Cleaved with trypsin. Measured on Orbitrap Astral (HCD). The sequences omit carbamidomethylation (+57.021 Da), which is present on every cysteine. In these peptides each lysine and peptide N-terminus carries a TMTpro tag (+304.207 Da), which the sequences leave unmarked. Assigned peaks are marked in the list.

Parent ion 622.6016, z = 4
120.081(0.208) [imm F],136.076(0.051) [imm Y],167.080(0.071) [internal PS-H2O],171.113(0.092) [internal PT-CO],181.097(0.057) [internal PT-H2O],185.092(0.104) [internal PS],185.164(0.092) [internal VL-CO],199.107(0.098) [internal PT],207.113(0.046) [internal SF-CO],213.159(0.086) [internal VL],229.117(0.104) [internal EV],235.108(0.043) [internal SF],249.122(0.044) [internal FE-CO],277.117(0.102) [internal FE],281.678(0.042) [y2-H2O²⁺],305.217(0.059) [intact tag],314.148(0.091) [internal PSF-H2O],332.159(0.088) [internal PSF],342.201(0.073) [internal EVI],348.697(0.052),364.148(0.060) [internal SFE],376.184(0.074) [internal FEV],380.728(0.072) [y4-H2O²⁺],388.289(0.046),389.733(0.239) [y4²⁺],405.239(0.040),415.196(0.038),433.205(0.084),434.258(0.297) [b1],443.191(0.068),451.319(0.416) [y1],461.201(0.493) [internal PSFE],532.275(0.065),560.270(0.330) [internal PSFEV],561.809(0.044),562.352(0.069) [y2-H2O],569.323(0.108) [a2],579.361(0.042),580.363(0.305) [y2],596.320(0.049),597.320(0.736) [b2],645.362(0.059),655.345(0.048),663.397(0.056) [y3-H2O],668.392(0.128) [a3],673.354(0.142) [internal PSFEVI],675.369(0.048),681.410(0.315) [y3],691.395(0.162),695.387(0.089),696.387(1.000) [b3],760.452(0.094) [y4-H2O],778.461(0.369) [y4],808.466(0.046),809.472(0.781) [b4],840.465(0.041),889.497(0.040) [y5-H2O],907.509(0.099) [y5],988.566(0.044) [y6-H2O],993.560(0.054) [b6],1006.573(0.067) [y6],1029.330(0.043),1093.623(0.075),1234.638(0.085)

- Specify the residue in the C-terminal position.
  Lysine, K.

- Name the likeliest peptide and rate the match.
  EYVLPSFEVIVEPTEK - 99%